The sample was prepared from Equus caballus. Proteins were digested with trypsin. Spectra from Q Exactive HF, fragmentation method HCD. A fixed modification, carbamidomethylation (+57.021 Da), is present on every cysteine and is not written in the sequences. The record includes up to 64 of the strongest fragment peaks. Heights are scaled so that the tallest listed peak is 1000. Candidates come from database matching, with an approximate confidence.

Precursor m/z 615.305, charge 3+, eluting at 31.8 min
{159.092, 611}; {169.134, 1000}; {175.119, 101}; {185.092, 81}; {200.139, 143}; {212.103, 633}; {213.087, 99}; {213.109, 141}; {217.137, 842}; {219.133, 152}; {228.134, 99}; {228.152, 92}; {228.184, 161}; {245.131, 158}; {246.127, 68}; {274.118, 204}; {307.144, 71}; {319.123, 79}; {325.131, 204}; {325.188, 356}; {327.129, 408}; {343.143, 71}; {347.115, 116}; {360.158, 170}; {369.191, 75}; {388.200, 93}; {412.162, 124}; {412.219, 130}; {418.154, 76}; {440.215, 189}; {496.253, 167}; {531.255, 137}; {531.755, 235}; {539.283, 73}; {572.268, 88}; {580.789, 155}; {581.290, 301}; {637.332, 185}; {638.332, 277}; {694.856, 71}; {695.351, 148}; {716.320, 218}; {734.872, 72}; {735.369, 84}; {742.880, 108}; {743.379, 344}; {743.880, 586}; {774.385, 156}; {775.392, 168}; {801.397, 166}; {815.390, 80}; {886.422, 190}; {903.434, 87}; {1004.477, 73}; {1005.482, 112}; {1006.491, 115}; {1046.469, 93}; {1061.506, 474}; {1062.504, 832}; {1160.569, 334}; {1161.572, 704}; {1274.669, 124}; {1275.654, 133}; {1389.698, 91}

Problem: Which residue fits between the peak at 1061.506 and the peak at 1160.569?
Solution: The two peaks differ by 99.063; this matches valine (V), residue mass 99.068.

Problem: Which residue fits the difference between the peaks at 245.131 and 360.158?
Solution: The distance between the peaks is 115.027, which fits the residue mass of aspartate (D), 115.027.

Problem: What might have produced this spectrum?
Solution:
- IMDPNIVGTEHYEVAR 99%

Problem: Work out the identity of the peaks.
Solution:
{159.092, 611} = none; {169.134, 1000} = none; {175.119, 101} = y1; {185.092, 81} = none; {200.139, 143} = none; {212.103, 633} = none; {213.087, 99} = none; {213.109, 141} = none; {217.137, 842} = a2; {219.133, 152} = none; {228.134, 99} = none; {228.152, 92} = none; {228.184, 161} = none; {245.131, 158} = b2; {246.127, 68} = none; {274.118, 204} = none; {307.144, 71} = none; {319.123, 79} = none; {325.131, 204} = none; {325.188, 356} = internal PNI; {327.129, 408} = internal DPN; {343.143, 71} = none; {347.115, 116} = none; {360.158, 170} = b3; {369.191, 75} = none; {388.200, 93} = none; {412.162, 124} = none; {412.219, 130} = none; {418.154, 76} = none; {440.215, 189} = internal DPNI; {496.253, 167} = none; {531.255, 137} = y9++; {531.755, 235} = none; {539.283, 73} = none; {572.268, 88} = none; {580.789, 155} = y10++; {581.290, 301} = none; {637.332, 185} = y5; {638.332, 277} = none; {694.856, 71} = none; {695.351, 148} = none; {716.320, 218} = none; {734.872, 72} = none; {735.369, 84} = none; {742.880, 108} = y13++; {743.379, 344} = none; {743.880, 586} = none; {774.385, 156} = y6; {775.392, 168} = none; {801.397, 166} = none; {815.390, 80} = none; {886.422, 190} = none; {903.434, 87} = y7; {1004.477, 73} = y8; {1005.482, 112} = none; {1006.491, 115} = none; {1046.469, 93} = none; {1061.506, 474} = y9; {1062.504, 832} = none; {1160.569, 334} = y10; {1161.572, 704} = none; {1274.669, 124} = none; {1275.654, 133} = none; {1389.698, 91} = none

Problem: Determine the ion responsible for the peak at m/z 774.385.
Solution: It is y6 at m/z 774.385: the last 6 residues (HYEVAR), charge 1+.

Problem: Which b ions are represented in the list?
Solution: b2 and b3.